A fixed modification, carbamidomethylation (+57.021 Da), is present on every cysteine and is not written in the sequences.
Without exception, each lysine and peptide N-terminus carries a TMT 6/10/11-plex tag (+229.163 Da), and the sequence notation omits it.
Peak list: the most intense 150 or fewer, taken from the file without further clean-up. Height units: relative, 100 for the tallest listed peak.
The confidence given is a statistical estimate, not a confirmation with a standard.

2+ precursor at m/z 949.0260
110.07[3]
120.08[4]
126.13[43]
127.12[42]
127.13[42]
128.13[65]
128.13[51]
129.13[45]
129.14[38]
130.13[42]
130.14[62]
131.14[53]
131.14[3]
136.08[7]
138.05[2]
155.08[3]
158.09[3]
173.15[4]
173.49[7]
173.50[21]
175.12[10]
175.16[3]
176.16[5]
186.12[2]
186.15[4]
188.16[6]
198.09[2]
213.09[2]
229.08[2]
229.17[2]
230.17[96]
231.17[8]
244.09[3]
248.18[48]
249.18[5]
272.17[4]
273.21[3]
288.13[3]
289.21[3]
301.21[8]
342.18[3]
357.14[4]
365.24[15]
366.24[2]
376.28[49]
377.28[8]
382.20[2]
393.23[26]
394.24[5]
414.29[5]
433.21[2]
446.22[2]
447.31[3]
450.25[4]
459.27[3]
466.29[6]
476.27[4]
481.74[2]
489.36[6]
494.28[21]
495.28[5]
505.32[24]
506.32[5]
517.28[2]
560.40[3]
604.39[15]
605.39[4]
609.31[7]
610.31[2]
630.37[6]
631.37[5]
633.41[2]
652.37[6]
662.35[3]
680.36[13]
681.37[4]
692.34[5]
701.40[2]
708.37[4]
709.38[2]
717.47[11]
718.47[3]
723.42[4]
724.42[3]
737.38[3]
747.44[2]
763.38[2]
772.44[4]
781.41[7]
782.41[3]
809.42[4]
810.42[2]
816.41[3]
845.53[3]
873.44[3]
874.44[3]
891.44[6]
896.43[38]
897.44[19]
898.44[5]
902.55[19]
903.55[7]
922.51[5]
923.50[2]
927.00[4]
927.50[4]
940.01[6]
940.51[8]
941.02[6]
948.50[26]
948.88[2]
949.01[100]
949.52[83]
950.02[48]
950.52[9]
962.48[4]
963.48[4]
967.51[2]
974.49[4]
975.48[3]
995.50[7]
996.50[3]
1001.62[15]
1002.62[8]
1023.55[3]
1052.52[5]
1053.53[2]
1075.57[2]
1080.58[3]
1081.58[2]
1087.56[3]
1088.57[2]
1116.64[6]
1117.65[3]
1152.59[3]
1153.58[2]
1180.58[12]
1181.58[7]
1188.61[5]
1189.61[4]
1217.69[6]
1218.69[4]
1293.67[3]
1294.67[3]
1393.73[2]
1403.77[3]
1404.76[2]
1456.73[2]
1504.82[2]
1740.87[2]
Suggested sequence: YTWTDVGQLVEK (confidence 99%)
Error: -1.3 ppm; Explained intensity: 63%; Bond coverage: 11 of 11; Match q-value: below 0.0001; Measured neutral mass: 1896.037 Da; Order not shown by the fragments: none
Peaks accounted for: y1 at 376.28, y2 at 505.32, y3 at 604.39, y4 at 717.47, y5 at 845.53, y6 at 902.55, y7 at 1001.62, y8 at 1116.64, y9 at 1217.69, y10 at 1403.77, y11 at 1504.82, b1 at 393.23, b2 at 494.28, b3 at 680.36, b4 at 781.41, b5 at 896.43, b6 at 995.50, b7 at 1052.52, b8 at 1180.58, b9 at 1293.67, b2-18 at 476.27, b3-18 at 662.35, a1 at 365.24, a2 at 466.29, a3 at 652.37, a6 at 967.51, a8 at 1152.59, parent-18^2 at 940.01, parent-17^2 at 940.51, internal-TW at 288.13, imm Y at 136.08, tag ion at 230.17, reporter at 126.13, reporter at 127.12, reporter at 127.13, reporter at 128.13, reporter at 128.13, reporter at 129.13, reporter at 129.14, reporter at 130.13, reporter at 130.14, reporter at 131.14, reporter at 131.14, tag ion isotope at 231.17, a1 isotope at 366.24, y1 isotope at 377.28, b1 isotope at 394.24, b2 isotope at 495.28, y2 isotope at 506.32, y3 isotope at 605.39, b3 isotope at 681.37, y4 isotope at 718.47, b4 isotope at 782.41, b5 isotope at 897.44, b5 2nd isotope at 898.44, y6 isotope at 903.55, parent-17^2 isotope at 941.02, y7 isotope at 1002.62, b7 isotope at 1053.53, y8 isotope at 1117.65, a8 isotope at 1153.58, b8 isotope at 1181.58, y9 isotope at 1218.69, b9 isotope at 1294.67, y10 isotope at 1404.76

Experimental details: Taxonomy: Sus scrofa domesticus. The sample: strain: Large White; material: myocardial tissue. Enzyme: trypsin. Tandem mass spectra were obtained on Orbitrap Fusion by means of HCD fragmentation.